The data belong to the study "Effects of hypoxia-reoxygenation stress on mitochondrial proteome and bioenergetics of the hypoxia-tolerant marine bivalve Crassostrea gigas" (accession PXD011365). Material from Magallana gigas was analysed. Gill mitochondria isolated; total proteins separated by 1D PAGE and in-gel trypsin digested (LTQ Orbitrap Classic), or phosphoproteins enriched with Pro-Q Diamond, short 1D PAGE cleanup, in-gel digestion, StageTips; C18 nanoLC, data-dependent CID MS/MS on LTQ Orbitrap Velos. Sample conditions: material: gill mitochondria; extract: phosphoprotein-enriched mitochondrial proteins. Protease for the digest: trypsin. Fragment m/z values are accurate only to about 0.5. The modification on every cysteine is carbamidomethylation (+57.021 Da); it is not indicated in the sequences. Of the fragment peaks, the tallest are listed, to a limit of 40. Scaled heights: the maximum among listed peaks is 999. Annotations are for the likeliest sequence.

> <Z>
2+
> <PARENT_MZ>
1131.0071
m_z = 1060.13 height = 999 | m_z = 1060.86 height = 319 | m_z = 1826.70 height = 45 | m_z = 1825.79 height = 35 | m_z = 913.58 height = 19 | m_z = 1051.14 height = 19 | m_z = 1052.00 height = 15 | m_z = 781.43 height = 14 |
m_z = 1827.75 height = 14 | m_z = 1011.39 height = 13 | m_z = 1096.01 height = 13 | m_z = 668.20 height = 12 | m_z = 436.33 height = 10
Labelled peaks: y6 (781.43), y8 (1011.39), y15 (1825.79), y18++ (1060.13), b5 (436.33), y15 iso1 (1826.70)
Putative peptide: AAPPVPDQVDEMDDLYDNTR
Estimated probability: 90%
Close rivals: n/a
PTMs: none; Monoisotopic mass: 2259.9954 Da; Error: +1.9 ppm